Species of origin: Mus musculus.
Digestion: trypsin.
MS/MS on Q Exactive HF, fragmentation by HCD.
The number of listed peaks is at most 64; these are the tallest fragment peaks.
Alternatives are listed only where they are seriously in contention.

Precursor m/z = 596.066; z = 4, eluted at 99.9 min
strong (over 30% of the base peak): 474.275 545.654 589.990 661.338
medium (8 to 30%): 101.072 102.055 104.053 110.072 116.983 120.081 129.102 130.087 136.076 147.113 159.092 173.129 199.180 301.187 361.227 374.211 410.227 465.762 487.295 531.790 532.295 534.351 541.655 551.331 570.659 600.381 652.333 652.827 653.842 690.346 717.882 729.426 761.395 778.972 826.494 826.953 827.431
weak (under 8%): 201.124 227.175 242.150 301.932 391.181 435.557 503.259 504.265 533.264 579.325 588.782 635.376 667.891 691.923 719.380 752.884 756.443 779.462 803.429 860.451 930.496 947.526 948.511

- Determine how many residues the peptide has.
  Residue count: 19.

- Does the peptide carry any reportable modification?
  Yes, it carries oxidation on M3.

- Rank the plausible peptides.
    LLM[+15.9949]LIEMSLQMDPEYRVRK, probability 0.99

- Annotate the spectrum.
  - 101.072: imm. Q
- 102.055: imm. E
- 104.053: imm. M
- 129.102: y1-H2O
- 130.087: y1-NH3
- 136.076: imm. Y
- 147.113: y1
- 173.129: int SL-CO
- 199.180: a2
- 201.124: int SL
- 227.175: b2
- 242.150: int LQ
- 361.227: y5^2
- 374.211: b3
- 465.762: y7-NH3^2
- 474.275: y7^2
- 487.295: b4
- 531.790: y8^2
- 532.295: y8^2 M+1
- 600.381: b5
- 652.333: y10-H2O^2
- 652.827: y10-NH3^2
- 661.338: y10^2
- 717.882: y11^2
- 729.426: b6
- 752.884: y12-NH3^2
- 761.395: y12^2
Probable co-eluting peptide: MFSEADACELWIDEK, charge 3, m/z 596.26; its peaks: y3 391.181, y4 504.265, y5 690.346, y6 803.429